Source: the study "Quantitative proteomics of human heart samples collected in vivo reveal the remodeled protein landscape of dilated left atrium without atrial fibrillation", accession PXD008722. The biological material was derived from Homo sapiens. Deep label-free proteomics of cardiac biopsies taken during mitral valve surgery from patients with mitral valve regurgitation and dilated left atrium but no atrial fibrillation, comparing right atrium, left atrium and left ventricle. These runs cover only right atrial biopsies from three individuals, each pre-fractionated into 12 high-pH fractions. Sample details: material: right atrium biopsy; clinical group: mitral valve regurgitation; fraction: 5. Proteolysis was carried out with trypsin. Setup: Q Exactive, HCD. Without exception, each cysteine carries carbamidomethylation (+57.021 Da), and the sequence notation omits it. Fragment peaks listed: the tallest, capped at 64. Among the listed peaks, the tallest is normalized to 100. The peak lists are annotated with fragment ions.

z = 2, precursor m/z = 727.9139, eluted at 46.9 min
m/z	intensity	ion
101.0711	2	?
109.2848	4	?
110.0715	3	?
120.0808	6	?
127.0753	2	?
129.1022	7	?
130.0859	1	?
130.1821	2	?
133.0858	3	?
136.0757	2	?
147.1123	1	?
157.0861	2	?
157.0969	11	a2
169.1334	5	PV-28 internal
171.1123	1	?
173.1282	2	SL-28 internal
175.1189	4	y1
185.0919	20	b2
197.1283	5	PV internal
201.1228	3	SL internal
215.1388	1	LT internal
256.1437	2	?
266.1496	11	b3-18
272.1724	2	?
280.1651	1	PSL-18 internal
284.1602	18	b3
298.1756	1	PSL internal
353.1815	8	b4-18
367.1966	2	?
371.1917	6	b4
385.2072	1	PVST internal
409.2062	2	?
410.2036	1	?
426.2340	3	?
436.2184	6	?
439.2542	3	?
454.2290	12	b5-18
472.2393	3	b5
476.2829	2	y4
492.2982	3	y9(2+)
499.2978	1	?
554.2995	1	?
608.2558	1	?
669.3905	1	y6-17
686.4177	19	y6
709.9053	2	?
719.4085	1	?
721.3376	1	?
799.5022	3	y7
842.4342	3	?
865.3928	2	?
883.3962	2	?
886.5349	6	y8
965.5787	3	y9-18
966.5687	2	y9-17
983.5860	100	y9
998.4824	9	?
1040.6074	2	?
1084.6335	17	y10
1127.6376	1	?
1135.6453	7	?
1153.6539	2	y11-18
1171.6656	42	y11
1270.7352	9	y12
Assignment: SPVSTPSLPISLTR
Probability correct: 0.99
Modifications: none; Chemical formula: C64H111N17O21; Precursor mass error: -0.5 ppm; Intensity explained: 77%; Species: Homo sapiens; Precursor neutral mass: 1453.813 Da